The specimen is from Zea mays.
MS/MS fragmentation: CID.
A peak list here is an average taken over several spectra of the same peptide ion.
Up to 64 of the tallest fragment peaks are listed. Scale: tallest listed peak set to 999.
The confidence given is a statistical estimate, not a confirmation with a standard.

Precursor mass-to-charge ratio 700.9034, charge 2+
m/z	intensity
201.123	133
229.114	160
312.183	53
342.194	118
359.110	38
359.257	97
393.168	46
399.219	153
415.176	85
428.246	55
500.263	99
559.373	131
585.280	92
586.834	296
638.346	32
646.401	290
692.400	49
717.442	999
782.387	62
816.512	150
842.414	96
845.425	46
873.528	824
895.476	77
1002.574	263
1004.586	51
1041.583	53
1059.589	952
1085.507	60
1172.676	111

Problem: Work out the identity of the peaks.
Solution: 717.442 y(7); 1059.589 y(11); 873.528 y(9); 586.834 y(12)^2; 646.401 y(6); 1002.574 y(10); 229.114 b(2); 399.219 b(4); 816.512 y(8); 201.123 a(2); 559.373 y(5); 342.194 b(3); 1172.676 y(12); 359.257 y(3); 842.414 b(9); 585.280 b(6); 1041.583 y(11)-18

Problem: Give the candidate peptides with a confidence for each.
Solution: DLLGEGVASSLVIK (99%)

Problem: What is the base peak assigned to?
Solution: That peak, m/z 717.442, is y(7): the last 7 residues (ASSLVIK), charge 1+.

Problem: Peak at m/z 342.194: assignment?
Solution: What appears at m/z 342.194 is b(3), namely the first 3 residues (DLL), charge 1+.